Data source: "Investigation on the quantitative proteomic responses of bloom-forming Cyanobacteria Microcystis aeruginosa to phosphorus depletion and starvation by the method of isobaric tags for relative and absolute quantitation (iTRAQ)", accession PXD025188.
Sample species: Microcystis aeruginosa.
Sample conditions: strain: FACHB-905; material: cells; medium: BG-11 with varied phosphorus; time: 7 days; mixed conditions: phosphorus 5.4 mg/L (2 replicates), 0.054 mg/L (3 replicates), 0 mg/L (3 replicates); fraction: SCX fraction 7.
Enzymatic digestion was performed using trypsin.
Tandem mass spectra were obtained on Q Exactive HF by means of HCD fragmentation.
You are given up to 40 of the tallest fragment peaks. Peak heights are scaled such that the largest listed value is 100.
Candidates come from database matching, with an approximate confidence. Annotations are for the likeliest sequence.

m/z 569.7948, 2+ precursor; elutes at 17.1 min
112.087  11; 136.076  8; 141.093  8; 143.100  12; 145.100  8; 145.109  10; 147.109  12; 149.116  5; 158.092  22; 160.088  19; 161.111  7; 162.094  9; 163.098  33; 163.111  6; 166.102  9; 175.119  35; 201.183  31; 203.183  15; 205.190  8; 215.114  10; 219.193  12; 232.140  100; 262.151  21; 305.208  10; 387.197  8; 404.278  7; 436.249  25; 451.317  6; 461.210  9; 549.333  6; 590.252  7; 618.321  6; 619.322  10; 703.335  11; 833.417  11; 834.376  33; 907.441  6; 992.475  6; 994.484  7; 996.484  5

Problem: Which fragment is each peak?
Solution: 112.09 imm R-NH3 | 158.09 y1-NH3 | 175.12 y1 | 215.11 y2-NH3 | 232.14 y2 | 436.25 b1 | 461.21 y4 | 549.33 b2 | 590.25 y5 | 703.34 y6 | 907.44 b5

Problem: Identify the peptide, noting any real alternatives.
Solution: (+304.21)-MLENDGR (confident, 99%)

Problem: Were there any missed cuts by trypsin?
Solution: Missed sites: 0.

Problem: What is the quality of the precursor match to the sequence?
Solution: Calc. m/z 569.7950, error -0.4 ppm.

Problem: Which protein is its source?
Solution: UDP-glucuronate decarboxylase (rfbB, B0JWF6), residues 178 to 184.